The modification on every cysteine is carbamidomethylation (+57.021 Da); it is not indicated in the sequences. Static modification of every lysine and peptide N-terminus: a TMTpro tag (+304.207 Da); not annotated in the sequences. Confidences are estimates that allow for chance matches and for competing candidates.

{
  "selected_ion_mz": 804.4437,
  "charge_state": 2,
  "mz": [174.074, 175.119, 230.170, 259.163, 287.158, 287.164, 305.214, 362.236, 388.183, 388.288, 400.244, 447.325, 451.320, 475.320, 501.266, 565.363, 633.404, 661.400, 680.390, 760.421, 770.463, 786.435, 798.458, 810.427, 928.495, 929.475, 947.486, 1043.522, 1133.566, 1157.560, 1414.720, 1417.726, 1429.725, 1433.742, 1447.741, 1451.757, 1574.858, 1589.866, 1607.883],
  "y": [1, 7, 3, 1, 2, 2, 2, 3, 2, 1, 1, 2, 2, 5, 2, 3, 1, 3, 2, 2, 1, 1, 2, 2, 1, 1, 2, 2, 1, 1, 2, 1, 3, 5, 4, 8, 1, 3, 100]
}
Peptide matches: unassigned
Measured neutral mass: 1606.873 Da

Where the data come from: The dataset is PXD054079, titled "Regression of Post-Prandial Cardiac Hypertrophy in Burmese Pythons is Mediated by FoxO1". The specimen is from Python bivittatus. Sample conditions: material: heart ventricle tissue; mixed: pooled feeding timepoints (TMT multiplex). Proteolytic enzyme: trypsin. What were the spectra measured on? Q Exactive HF-X. Fragments with a clear isotope pattern were recalculated as singly charged ions.